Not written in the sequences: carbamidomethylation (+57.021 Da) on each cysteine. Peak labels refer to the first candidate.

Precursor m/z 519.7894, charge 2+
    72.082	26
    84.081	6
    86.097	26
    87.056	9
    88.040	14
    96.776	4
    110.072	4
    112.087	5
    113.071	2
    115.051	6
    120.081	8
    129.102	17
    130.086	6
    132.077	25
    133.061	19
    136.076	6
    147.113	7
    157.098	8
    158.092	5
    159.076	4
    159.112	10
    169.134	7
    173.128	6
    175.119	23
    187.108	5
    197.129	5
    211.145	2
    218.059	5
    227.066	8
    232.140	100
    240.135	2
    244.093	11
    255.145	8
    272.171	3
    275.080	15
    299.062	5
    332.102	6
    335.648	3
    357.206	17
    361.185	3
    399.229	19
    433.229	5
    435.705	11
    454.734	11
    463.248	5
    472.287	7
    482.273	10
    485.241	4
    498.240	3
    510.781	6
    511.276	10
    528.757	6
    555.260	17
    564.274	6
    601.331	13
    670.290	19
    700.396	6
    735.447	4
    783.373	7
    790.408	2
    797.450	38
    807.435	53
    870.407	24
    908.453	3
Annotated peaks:
mz,ion
175.119,y1
232.140,y2
357.206,y6^2
463.248,y8^2
211.145,b2
482.273,b4
807.435,b7
158.092,y1-17
908.453,y8-17
454.734,y8-17^2
790.408,b7-17
510.781,prec-18^2
511.276,prec-17^2
86.097,L/I immonium
88.040,D immonium
112.087,R-17 immonium
Top candidate: IPDRLPDGR (prob. 0.99)
Molecular formula: C44H75N15O14 | Calculated mass: 1037.5618 Da | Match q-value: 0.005 | Order taken from the database: L5-D7

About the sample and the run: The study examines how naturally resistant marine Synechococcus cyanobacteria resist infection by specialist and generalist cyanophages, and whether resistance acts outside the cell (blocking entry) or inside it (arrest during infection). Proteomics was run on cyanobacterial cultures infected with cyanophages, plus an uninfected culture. Experimental condition: organism: Synechococcus; treatment: cyanophage infection. Protease: trypsin. The fragmentation method was HCD, and the measurements were made on Q Exactive.